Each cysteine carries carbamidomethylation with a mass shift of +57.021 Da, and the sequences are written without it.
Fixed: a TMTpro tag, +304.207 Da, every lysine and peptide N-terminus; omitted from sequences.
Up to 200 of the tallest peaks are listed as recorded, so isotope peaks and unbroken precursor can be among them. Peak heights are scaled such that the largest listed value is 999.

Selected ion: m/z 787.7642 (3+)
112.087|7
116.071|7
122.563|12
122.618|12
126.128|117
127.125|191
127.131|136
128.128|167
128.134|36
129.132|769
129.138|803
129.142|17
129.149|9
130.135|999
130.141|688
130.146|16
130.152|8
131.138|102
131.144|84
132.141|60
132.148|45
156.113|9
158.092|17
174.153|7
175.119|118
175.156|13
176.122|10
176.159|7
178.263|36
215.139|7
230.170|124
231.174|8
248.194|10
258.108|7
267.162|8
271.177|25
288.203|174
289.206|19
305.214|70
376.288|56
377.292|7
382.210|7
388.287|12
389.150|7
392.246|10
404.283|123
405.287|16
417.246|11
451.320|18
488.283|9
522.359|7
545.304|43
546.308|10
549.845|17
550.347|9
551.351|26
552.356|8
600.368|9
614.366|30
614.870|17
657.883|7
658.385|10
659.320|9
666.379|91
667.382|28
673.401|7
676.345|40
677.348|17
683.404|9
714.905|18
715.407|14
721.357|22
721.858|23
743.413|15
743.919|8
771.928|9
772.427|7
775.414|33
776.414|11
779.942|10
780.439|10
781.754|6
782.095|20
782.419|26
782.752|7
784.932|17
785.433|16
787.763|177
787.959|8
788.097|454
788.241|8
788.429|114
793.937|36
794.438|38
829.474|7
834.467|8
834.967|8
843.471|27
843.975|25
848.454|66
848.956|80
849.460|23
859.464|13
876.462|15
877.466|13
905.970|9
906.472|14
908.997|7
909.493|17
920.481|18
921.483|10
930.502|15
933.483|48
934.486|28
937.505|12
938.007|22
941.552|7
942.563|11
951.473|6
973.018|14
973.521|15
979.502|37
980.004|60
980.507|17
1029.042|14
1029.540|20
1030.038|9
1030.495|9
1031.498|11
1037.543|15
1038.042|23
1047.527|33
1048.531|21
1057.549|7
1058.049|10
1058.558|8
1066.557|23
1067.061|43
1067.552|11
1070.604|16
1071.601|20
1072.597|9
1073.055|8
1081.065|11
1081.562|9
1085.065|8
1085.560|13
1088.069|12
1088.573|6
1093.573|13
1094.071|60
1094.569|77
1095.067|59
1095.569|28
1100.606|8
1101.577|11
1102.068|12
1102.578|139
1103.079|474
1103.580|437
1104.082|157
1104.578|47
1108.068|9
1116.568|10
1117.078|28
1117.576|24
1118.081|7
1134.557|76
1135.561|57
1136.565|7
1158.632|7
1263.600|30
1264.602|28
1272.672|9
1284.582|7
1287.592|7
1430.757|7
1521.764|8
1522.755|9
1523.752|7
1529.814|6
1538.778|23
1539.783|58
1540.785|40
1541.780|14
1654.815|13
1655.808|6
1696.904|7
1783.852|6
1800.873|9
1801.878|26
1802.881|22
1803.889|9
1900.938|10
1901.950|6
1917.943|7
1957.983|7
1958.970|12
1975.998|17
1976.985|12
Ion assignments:
175.119: y1 +R
288.203: y2 +L
417.246: y3 +E
488.283: y4 +A
545.304: y5 +G
676.345: y6 +M
775.414: y7 +V
876.462: y8 +T
933.483: y9 +G
1047.527: y10 +N
1134.557: y11 +S
1263.600: y12 +E
848.454: y13^2+ +K
905.970: y14^2+ +D
1957.983: y15 +F
979.502: y15^2+
404.283: b1 +V
551.351: b2 +F
666.379: b3 +D
549.845: b4^2+ +K
614.366: b5^2+ +E
657.883: b6^2+ +S
714.905: b7^2+ +N
743.413: b8^2+ +G
793.937: b9^2+ +T
843.471: b10^2+ +V
908.997: b11^2+ +M
937.505: b12^2+ +G
973.018: b13^2+ +A
1037.543: b14^2+ +E
158.092: y1-17
271.177: y2-17
659.320: y6-17
1030.495: y10-17
784.932: b9-18^2+
834.467: b10-18^2+
376.288: a1
781.754: precursor-18^3+
787.763: precursor^3+
258.108: internal-GAE
389.150: internal-MGAE
112.087: R-17 immonium
305.214: intact tag
126.128: reporter ion
127.125: reporter ion
127.131: reporter ion
128.128: reporter ion
128.134: reporter ion
129.132: reporter ion
129.138: reporter ion
129.142: reporter ion
130.135: reporter ion
130.141: reporter ion
130.146: reporter ion
131.138: reporter ion
131.144: reporter ion
132.141: reporter ion
132.148: reporter ion
176.122: y1 isotope
289.206: y2 isotope
377.292: a1 isotope
405.287: b1 isotope
546.308: y5 isotope
550.347: b4^2+ isotope
552.356: b2 isotope
614.870: b5^2+ isotope
658.385: b6^2+ isotope
667.382: b3 isotope
677.348: y6 isotope
715.407: b7^2+ isotope
743.919: b8^2+ isotope
776.414: y7 isotope
785.433: b9-18^2+ isotope
788.097: precursor^3+ isotope
788.429: precursor^3+ 2nd isotope
794.438: b9^2+ isotope
834.967: b10-18^2+ isotope
843.975: b10^2+ isotope
848.956: y13^2+ isotope
849.460: y13^2+ 2nd isotope
877.466: y8 isotope
906.472: y14^2+ isotope
934.486: y9 isotope
938.007: b12^2+ isotope
973.521: b13^2+ isotope
980.004: y15^2+ isotope
980.507: y15^2+ 2nd isotope
1031.498: y10-17 isotope
1038.042: b14^2+ isotope
1048.531: y10 isotope
1135.561: y11 isotope
1136.565: y11 2nd isotope
1264.602: y12 isotope
1958.970: y15 isotope
Candidates: {"VFDKESNGTVMGAELR": 0.99}
Mods: only the fixed ones
Molecular formula: C90[13C]14H171N23[15N]4O32S
Cleavages seen: 15 of 15
Protein: Myosin light chain 4 (Myl4, P09541)
Protein positions: 137-152

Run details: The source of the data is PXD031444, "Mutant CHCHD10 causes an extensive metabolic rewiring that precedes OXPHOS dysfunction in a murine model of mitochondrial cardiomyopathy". Species sampled: Mus musculus. Experimental condition: material: heart. Proteins were subjected to digestion with trypsin. The mass spectrometer used was Orbitrap Fusion Lumos, with HCD as the fragmentation method.